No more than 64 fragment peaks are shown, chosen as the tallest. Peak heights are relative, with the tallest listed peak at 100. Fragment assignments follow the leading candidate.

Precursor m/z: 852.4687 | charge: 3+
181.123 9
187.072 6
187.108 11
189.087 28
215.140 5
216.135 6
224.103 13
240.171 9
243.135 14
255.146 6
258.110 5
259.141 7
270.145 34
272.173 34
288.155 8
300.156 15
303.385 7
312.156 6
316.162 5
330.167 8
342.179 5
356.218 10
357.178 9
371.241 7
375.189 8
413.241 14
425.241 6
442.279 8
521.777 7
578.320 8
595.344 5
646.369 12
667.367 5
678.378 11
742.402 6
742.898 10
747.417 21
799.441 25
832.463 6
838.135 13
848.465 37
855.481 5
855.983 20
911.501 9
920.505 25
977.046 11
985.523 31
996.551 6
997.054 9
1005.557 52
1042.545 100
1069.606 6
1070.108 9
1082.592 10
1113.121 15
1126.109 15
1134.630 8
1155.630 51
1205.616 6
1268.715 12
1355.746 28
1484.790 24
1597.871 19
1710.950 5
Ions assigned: y2 +PR (272.173), y3 +V (371.241), y4 +A (442.279), y6 +GF (646.369), y7 +T (747.417), y8 +T (848.465), y9 +H (985.523), y10 +G (1042.545), y10²⁺ (521.777), y11 +I (1155.630), y11²⁺ (578.320), y12 +L (1268.715), y13 +S (1355.746), y13²⁺ (678.378), y14 +E (1484.790), y14²⁺ (742.898), y15 +I (1597.871), y15²⁺ (799.441), y16 +I (1710.950), y16²⁺ (855.983), y17²⁺ +E (920.505), y18²⁺ +L (977.046), y19²⁺ +G (1005.557), y21²⁺ +SK[+43.0058] (1134.630), b2 +TS (189.087), b3 +V (288.155), b4 +S (375.189), y2-NH3 (255.146), y17-H2O²⁺ (911.501), y19-H2O²⁺ (996.551), y20-NH3²⁺ (1082.592), y21-NH3²⁺ (1126.109), b3-H2O (270.145), b4-H2O (357.178), int(SV) (187.108), int(LE-CO) (215.140), int(LE) (243.135), int(SK[+43.0058]) (259.141), int(GLE) (300.156), int(IES-H2O) (312.156), int(SK[+43.0058]G) (316.162), int(IES) (330.167), int(LEI) (356.218), int(GLEI) (413.241), y19-H2O²⁺+i (997.054)
Best match: TSVSK[+43.0058]GLEIIESLIGHTTGFAVPR 0.90
Calculated mass: 2554.3755 Da
Precursor error: +3.4 ppm
Matched intensity: 85%
Backbone bonds with an ion: 20 of 23
Organism: Methanococcus maripaludis
Measured neutral mass: 2554.384 Da
Order not shown by the fragments: T1-S2, G19-F20, P23-R24

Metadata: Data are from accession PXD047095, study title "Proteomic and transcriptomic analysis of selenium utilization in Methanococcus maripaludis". The sample was prepared from Methanococcus maripaludis. Sample details: strain: JJ (DSM 2067); genome: CP026606; material: cells; medium: McSe medium. Protease used: trypsin. The instrument in this experiment was Q Exactive; ions were fragmented by HCD.